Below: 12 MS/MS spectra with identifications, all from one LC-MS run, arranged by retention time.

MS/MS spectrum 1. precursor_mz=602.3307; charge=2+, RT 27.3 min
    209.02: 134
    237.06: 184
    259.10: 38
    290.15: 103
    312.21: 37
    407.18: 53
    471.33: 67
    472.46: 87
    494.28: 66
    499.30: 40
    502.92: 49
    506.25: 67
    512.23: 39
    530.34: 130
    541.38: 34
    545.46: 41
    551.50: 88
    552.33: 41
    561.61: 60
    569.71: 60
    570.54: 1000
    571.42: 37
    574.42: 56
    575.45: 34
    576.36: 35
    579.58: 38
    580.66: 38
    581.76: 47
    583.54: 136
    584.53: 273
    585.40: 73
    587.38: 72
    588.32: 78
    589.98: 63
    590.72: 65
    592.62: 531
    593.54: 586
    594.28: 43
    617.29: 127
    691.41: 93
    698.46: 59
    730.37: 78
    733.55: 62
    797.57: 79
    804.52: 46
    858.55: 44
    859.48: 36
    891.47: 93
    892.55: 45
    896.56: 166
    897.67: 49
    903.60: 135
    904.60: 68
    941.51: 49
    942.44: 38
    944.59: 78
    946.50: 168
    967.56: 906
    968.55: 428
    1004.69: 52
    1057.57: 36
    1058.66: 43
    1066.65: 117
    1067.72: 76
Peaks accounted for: y8 967.56 | prec-H2O++ 593.54 | y8 iso1 968.55 | b2 237.06 | y7 896.56 | y9 1066.65 | b3-H2O 290.15 | b7 797.57 | y5-NH3 588.32 | b8 944.59 | y9 iso1 1067.72 | y5-H2O 587.38 | y4 506.25 | b4 471.33 | y6 733.55 | b6 698.46 | y3 407.18 | y7 iso1 897.67 | b9 1057.57
Peptide matches:
1. HVAYQVVM[Oxidation]IK [very high]
Cleavages seen: 8 of 9
Precursor neutral mass: 1202.647 Da

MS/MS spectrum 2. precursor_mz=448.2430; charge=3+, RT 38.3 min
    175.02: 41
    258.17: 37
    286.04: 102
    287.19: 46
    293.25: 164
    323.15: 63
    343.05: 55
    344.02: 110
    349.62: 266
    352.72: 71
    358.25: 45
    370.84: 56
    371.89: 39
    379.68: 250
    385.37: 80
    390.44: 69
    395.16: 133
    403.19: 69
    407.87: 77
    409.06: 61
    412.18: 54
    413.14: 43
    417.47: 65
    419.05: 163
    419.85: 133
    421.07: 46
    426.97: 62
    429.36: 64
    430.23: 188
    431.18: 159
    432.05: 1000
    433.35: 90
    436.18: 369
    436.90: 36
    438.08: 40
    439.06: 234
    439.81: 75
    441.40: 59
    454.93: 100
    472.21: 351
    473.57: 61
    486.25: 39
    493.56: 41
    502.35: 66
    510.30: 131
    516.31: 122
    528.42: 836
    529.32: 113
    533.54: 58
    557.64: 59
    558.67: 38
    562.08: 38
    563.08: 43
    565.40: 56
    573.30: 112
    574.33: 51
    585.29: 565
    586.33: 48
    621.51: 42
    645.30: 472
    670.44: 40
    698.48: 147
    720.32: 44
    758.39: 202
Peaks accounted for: y9-H2O++ 528.42 | y5 585.29 | b5 645.30 | b7++ 436.18 | y4 472.21 | y6++ 349.62 | b6++ 379.68 | b6 758.39 | y5++ 293.25 | y6 698.48 | b4 516.31 | b3 385.37 | b5++ 323.15 | y5 iso1 586.33 | y3 358.25
Peptide matches:
1. RLDMELINNPK [very high]
Cleavages seen: 6 of 10
Precursor neutral mass: 1341.707 Da

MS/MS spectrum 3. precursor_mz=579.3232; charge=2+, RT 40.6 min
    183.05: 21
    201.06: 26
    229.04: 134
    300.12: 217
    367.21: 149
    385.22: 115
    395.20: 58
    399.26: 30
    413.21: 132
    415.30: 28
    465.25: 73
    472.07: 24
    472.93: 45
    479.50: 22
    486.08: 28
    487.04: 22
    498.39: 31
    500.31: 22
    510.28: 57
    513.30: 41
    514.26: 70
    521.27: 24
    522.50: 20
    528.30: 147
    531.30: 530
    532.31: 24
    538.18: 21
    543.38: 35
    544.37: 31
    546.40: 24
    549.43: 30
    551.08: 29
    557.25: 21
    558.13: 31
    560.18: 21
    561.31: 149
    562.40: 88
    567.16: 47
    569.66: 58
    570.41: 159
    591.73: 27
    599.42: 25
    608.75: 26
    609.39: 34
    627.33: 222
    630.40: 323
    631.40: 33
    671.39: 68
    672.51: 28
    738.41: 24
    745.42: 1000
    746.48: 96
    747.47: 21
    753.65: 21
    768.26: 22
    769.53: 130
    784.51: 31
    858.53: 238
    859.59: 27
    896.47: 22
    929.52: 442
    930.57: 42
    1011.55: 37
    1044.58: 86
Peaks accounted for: y7 745.42 | y5 531.30 | y9 929.52 | y6 630.40 | y8 858.53 | b6 627.33 | b3 300.12 | prec-H2O++ 570.41 | b5 528.30 | b2 229.04 | b4 413.21 | a4 385.22 | y7 iso1 746.48 | y10 1044.58 | y9++ 465.25 | b4-H2O 395.20 | b5-H2O 510.28 | y9 iso1 930.57 | y5-H2O 513.30 | b10 1011.55 | b6-H2O 609.39 | y6 iso1 631.40 | y8 iso1 859.59 | a2 201.06 | y5 iso1 532.31 | a5 500.31
Peptide matches:
1. IDALDVPSTVK [very high]
Cleavages seen: 7 of 10
Precursor neutral mass: 1156.632 Da

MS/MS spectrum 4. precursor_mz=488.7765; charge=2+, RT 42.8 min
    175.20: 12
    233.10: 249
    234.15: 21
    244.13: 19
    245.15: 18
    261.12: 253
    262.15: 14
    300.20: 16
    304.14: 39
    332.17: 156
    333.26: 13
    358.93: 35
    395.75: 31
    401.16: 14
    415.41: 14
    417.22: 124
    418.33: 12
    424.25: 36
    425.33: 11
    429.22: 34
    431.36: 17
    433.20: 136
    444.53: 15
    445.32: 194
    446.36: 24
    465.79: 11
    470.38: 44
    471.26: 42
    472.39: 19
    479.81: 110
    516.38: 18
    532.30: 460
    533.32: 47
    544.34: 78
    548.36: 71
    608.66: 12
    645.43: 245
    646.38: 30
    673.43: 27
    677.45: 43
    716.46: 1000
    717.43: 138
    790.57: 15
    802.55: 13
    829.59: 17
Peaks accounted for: y6 716.46 | y4 532.30 | b2 261.12 | a2 233.10 | y5 645.43 | b4 445.32 | b3 332.17 | y6 iso1 717.43 | y3 433.20 | a4 417.22 | prec-H2O++ 479.81 | b5 544.34 | y4 iso1 533.32 | y2 304.14 | y6++ 358.93 | y5 iso1 646.38 | b6 673.43 | b4 iso1 446.36
Peptide matches:
1. FLAIVEER [very high]
Cleavages seen: 5 of 7
Precursor neutral mass: 975.538 Da

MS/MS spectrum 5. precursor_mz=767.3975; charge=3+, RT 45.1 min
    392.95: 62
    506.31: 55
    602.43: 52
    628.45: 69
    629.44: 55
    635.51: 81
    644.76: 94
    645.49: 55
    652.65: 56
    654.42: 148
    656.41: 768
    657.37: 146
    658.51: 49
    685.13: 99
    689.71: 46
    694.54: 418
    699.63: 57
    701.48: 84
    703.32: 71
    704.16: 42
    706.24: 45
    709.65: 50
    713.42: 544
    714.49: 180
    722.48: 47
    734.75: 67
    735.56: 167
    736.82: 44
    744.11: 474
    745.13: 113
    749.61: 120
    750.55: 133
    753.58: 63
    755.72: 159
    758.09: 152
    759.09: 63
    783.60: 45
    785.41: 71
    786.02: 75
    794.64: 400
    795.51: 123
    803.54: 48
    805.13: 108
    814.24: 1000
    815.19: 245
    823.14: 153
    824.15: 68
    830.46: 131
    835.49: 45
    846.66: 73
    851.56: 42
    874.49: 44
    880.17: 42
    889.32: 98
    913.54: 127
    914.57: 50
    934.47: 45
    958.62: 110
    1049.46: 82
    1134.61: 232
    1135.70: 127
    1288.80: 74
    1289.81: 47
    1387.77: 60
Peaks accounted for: y9 or b15-H2O++ 814.24 | y7 656.41 | y8 713.42 | b13++ 744.11 | b12++ 694.54 | b14++ 794.64 | y8 iso1 714.49 | b15++ 823.14 | y7 iso1 657.37 | y10 913.54 | b11++ 644.76 | b20++ 1049.46 | b5 635.51 | b11 1288.80 | b12 1387.77 | b4 506.31 | y10 iso1 914.57 | b11 iso1 1289.81 | b7 851.56
Peptide matches:
1. NDYIETDKPIVVVTGPGPNSGK [high]
Cleavages seen: 9 of 21
Precursor neutral mass: 2299.171 Da

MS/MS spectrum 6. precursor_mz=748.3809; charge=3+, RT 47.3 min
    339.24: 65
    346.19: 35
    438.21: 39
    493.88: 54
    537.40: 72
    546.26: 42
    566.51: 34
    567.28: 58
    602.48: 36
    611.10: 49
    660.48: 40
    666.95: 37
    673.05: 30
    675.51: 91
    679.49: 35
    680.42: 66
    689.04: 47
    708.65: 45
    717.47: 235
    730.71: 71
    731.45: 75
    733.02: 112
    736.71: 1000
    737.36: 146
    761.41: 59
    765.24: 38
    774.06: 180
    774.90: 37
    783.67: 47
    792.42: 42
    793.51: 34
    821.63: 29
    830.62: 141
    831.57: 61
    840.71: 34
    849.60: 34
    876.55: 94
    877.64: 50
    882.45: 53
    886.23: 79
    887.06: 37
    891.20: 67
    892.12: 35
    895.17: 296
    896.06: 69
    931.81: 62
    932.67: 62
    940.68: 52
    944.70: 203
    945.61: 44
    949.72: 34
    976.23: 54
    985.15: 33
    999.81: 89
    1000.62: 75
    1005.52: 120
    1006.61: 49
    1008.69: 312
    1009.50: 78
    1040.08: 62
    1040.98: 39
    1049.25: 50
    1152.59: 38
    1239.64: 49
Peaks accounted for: y18++ 1008.69 | y16++ 895.17 | y13++ 717.47 | y17++ 944.70 | y14++ 774.06 | y15++ 830.62 | y9 1005.52 | b13-H2O++ 733.02 | y8 876.55 | b12-H2O++ 675.51 | y18-H2O++ or y18-NH3++ 999.81 | y7 761.41 | b5-NH3 567.28 | y8 iso1 877.64 | y9 iso1 1006.61 | y11 1239.64 | y12++ 689.04 | y6 660.48 | b4-NH3 438.21 | y10 1152.59 | y3 346.19 | b18++ 985.15
Peptide matches:
1. QVQVEIIGHSFEDTNTVAQK [very high]
Cleavages seen: 15 of 19
Precursor neutral mass: 2242.121 Da

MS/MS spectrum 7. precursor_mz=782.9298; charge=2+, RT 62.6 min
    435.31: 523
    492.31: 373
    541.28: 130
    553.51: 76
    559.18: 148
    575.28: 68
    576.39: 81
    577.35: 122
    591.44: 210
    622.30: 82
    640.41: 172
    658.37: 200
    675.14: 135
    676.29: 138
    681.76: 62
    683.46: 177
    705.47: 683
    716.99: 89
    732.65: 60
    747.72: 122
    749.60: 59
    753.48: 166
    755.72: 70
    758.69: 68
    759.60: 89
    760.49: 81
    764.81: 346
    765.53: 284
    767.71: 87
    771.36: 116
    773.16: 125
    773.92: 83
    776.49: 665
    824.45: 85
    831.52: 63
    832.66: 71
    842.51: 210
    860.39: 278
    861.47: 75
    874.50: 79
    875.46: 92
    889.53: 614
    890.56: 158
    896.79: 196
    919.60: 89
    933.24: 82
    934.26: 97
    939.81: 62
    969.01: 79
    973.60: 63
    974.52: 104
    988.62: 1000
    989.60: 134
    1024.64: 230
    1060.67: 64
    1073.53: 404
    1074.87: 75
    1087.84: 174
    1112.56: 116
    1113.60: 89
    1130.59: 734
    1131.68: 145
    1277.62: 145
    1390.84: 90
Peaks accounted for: y9 988.62 | b12 1130.59 | y6 705.47 | y7 776.49 | y8 889.53 | y3 435.31 | b11 1073.53 | y4 492.31 | b9 860.39 | y5 591.44 | b9-H2O 842.51 | b7-H2O 658.37 | y8 iso1 890.56 | b6-H2O 559.18 | b12 iso1 1131.68 | b13 1277.62 | b7 676.29 | y9 iso1 989.60 | b6 577.35 | y14++ 747.72 | b12-H2O 1112.56 | b8-H2O 771.36 | b10 974.52 | b14 1390.84 | b9 iso1 861.47 | y13++ 681.76
Peptide matches:
1. AMSSTVVLANVGFLR [very high]
Cleavages seen: 11 of 14
Precursor neutral mass: 1563.845 Da

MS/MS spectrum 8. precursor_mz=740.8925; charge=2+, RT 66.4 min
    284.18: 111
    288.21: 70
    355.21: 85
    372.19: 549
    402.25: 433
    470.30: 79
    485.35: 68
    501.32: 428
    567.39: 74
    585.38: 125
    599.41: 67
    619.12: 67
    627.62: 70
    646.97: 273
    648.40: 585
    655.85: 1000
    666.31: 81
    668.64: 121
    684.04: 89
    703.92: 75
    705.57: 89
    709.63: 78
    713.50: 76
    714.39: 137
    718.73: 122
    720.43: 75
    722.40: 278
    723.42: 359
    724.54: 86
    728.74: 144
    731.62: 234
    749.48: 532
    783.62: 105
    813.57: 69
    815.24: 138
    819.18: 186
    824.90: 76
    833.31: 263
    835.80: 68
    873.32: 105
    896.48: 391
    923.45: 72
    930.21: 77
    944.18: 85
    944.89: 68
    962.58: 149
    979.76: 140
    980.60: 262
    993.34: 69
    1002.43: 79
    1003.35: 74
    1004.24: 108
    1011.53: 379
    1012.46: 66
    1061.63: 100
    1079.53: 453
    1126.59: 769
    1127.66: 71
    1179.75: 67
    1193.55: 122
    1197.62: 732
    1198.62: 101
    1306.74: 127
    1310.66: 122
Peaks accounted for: y11++ 655.85 | y9 1126.59 | y10 1197.62 | y5 648.40 | y6 749.48 | b10 1079.53 | y3 402.25 | y4 501.32 | y7 896.48 | y8 1011.53 | y11-H2O++ 646.97 | b8 833.31 | b9 980.60 | b9-H2O 962.58 | b7-H2O 714.39 | b12 1306.74 | b6 585.38 | b11 1193.55 | y11 1310.66 | b3 284.18 | y10 iso1 1198.62 | b10-H2O 1061.63 | y12++ 705.57 | b4 355.21 | b5 470.30 | b6-H2O 567.39 | y9 iso1 1127.66 | y2 288.21 | y10++ 599.41 | y8 iso1 1012.46
Peptide matches:
1. AVIADDFTFVNLR [very high]
Cleavages seen: 12 of 12
Precursor neutral mass: 1479.770 Da

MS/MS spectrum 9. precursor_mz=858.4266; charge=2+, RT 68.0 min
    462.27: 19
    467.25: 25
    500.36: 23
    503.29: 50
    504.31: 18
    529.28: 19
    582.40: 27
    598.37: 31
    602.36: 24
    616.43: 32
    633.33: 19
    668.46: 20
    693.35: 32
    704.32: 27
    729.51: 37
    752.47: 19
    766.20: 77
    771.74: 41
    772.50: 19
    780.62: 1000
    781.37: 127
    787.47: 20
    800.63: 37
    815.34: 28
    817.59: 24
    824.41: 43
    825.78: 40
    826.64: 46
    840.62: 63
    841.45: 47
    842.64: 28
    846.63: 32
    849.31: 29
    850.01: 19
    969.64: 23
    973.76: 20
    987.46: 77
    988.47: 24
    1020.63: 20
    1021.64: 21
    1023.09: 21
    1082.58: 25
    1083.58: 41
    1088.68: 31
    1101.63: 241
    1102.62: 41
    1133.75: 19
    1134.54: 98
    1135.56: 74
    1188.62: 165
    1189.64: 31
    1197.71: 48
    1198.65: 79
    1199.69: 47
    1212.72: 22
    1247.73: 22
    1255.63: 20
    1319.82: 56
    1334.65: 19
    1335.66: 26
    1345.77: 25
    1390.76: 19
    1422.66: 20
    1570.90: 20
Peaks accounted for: y13++ 780.62 | y9 1134.54 | y8 987.46 | y9 iso1 1135.56 | y7 824.41 | b7 729.51 | y6 693.35 | b6 582.40 | y8 iso1 988.47 | y10 1247.73 | b13 1422.66
Peptide matches:
1. GVPQSLFYMDNAVFK [very high]
Cleavages seen: 7 of 14
Precursor neutral mass: 1714.839 Da

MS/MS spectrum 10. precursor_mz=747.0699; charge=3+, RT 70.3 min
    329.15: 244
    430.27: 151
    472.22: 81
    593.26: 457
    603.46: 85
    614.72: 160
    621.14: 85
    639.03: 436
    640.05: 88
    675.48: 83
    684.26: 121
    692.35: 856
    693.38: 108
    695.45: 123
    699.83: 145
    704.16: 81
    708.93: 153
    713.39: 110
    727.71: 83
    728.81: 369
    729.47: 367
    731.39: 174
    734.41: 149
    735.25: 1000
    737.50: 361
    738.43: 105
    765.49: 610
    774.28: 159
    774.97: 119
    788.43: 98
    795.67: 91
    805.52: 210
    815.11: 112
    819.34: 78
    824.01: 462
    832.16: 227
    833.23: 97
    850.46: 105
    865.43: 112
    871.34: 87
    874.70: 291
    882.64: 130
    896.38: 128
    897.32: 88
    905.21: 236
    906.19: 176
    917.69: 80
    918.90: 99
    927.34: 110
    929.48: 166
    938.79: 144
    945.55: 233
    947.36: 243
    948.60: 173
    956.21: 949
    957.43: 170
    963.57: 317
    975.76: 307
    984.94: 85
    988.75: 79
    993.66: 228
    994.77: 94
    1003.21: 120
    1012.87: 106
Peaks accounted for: b19++ 956.21 | y6 692.35 | b16-H2O++ 765.49 | b17++ 824.01 | y5 593.26 | y12++ 639.03 | b10 963.57 | b20-H2O++ 975.76 | y17++ 874.70 | y3 329.15 | b10-H2O 945.55 | y9 993.66 | y7 805.52 | b8-H2O 731.39 | y4 430.27 | y13++ 695.45 | y20++ 1003.21 | y6 iso1 693.38 | b9 850.46 | y7-NH3 788.43 | y9 iso1 994.77 | y15++ 795.67
Peptide matches:
1. SFSGIGTVTLPSVSTIVYTGPR [very high]
Cleavages seen: 11 of 21
Precursor neutral mass: 2238.188 Da

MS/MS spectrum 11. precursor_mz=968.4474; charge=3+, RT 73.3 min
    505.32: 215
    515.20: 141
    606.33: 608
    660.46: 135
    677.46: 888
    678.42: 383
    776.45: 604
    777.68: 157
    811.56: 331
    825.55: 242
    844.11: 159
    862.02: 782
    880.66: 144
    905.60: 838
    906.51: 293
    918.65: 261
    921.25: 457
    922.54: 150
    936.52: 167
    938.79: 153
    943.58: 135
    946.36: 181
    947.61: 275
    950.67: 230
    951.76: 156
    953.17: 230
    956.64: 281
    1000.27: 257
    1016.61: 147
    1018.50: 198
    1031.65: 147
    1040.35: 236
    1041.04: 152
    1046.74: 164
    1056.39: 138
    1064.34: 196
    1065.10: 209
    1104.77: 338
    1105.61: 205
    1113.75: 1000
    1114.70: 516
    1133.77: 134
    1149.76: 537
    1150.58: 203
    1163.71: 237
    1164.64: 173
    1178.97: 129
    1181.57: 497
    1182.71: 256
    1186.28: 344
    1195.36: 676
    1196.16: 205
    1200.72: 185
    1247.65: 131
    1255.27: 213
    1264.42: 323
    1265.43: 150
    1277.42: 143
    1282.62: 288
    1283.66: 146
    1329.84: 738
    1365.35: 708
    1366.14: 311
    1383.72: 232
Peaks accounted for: y20++ 1113.75 | y6 677.46 | y8 905.60 | y16++ 862.02 | b24++ 1329.84 | b25++ 1365.35 | y21++ 1195.36 | y5 606.33 | y7 776.45 | b21++ 1149.76 | b10 1181.57 | y15++ 811.56 | b23++ 1264.42 | y8 iso1 906.51 | b11 1282.62 | y17++ 918.65 | b18++ 1000.27 | b10 iso1 1182.71 | b7 825.55 | y19++ 1040.35 | b12 1383.72 | y4 505.32 | b23-H2O++ 1255.27 | y9 1018.50 | b11 iso1 1283.66 | b5 515.20 | b17++ 943.58 | y11 1247.65
Peptide matches:
1. ASENLYFQDITTGSENDIEVATQMAR [very high]
Cleavages seen: 17 of 25
Precursor neutral mass: 2902.320 Da

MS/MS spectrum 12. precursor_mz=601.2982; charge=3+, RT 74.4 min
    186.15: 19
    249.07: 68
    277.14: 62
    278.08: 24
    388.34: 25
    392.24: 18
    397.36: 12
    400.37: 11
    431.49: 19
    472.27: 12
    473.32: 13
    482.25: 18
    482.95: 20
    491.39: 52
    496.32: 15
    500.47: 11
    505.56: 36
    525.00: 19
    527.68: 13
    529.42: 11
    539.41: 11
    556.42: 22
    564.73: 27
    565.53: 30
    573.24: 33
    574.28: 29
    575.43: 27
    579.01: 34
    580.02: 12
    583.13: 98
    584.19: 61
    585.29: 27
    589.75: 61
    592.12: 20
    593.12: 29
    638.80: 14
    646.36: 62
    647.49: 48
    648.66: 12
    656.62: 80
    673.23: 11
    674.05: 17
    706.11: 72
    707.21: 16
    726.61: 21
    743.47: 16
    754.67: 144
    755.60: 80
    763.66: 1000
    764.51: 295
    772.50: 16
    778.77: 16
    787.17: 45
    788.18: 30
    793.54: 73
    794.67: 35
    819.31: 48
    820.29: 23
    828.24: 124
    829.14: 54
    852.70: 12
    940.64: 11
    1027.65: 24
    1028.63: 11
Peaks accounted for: y13++ 763.66 | y13-H2O++ 754.67 | y14++ or b14++ 828.24 | y10++ 583.13 | y11++ 656.62 | y7 793.54 | y12++ 706.11 | y6 646.36 | b2 277.14 | b4 491.39 | y7 iso1 794.67 | b9++ 579.01 | y9 1027.65 | y9 iso1 1028.63
Peptide matches:
1. FEDVFHSFFASEVIK [very high]
Cleavages seen: 7 of 14
Precursor neutral mass: 1800.873 Da

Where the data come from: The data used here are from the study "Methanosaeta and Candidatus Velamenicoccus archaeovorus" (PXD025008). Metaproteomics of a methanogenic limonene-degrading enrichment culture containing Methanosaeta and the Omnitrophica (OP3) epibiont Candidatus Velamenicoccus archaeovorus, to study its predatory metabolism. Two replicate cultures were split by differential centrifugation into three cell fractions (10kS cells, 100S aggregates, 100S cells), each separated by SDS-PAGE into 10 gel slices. Recorded for this sample: run type: fraction series; organism: Methanosaeta and Candidatus Velamenicoccus archaeovorus (enrichment culture); material: cells; medium: methanogenic medium with limonene as carbon source; extract: 10 000 S pellet (10kS cells); fraction: gel slice 02. Proteolytic enzyme: trypsin. MS instrument: LTQ Orbitrap Velos | fragmentation: CID. Fragments were measured at unit resolution, so match them within 0.5 m/z.